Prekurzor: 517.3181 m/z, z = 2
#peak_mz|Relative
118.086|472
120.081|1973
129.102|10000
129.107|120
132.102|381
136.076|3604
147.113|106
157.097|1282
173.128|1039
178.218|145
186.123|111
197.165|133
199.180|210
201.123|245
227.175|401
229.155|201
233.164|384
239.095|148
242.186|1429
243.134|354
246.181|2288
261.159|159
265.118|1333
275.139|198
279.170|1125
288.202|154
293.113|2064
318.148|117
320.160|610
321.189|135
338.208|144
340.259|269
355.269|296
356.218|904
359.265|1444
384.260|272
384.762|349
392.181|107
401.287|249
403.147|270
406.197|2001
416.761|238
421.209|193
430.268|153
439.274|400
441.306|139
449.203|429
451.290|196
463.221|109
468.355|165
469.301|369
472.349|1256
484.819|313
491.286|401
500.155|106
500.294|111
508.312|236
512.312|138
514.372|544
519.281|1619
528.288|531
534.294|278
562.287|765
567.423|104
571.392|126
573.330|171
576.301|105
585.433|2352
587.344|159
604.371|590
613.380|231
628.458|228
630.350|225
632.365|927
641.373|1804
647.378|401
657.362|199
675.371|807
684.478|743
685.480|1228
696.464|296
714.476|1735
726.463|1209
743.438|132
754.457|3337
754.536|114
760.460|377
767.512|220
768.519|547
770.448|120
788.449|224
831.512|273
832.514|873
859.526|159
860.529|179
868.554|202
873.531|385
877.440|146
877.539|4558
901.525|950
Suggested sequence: GVYELLLKV (confident)
Molecular formula: C50H84N10O13 | Theoretical neutral mass: 1032.6219 Da | Precursor mass error: -0.3 ppm | Share of listed intensity explained: 64% | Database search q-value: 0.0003 | Neutral mass: 1032.622 Da | Residues the ladder does not order: G1-V2
Peak labels:
118.086	y(1)+
129.102	a(2)+
136.076	Imm-Y
157.097	b(2)+
199.180	internal-LL-CO
227.175	internal-LL
229.155	y(2)-NH3+
242.186	internal-LK
243.134	internal-EL
246.181	y(2)+
265.118	internal-YE-CO
293.113	internal-YE
320.160	b(3)+
338.208	internal-ELL-H2O
340.259	internal-LLL
355.269	internal-LLK
356.218	internal-ELL
359.265	y(3)+
392.181	internal-VYE
406.197	internal-YEL
421.209	a(4)+
430.268	y(7)-H2O++
439.274	y(7)++
449.203	b(4)+
468.355	internal-LLLK
469.301	internal-ELLL
472.349	y(4)+
508.312	parent-H2O++
519.281	internal-YELL
534.294	a(5)+
562.287	b(5)+
585.433	y(5)+
647.378	a(6)+
657.362	b(6)-H2O+
675.371	b(6)+
696.464	y(6)-H2O+
714.476	y(6)+
760.460	a(7)+
770.448	b(7)-H2O+
788.449	b(7)+
859.526	y(7)-H2O+
877.539	y(7)+

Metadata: Material from Homo sapiens was analysed. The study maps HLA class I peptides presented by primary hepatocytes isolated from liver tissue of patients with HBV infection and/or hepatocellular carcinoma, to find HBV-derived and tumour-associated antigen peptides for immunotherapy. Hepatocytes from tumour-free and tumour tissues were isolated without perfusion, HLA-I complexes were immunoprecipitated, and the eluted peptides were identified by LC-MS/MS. Experimental condition: extract: HLA-I bound peptides (immunoprecipitation). Undigested sample; no protease applied. Instrument used: Orbitrap Fusion Lumos. Fragmentation used: HCD.